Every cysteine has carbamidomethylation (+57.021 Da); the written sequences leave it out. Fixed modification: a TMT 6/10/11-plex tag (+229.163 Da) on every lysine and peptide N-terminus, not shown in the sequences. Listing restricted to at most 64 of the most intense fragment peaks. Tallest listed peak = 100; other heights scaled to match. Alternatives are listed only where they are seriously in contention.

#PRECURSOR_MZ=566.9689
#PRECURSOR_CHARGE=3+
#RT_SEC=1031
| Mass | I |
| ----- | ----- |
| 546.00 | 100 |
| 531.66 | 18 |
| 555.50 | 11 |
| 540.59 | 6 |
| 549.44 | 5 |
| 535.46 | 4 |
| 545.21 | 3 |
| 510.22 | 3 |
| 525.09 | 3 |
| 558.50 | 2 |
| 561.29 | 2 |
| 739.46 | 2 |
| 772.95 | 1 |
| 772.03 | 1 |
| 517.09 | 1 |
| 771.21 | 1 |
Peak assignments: b6 2+ at 525.09
Possible identities:
  EREFQEQM[+15.9949]K - about even, 60%

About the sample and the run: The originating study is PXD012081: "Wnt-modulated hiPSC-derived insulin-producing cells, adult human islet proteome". The sample was prepared from Homo sapiens. Conditions of this sample: run type: fraction series; material: hiPSC-derived pancreatic endocrine cells and adult pancreatic islets (mixed in TMT pool); extract: basic pH reversed-phase peptide fraction. Proteins were subjected to digestion with trypsin. Fragmentation: CID; instrument: Orbitrap Fusion. Fragment tolerance: 0.5 m/z.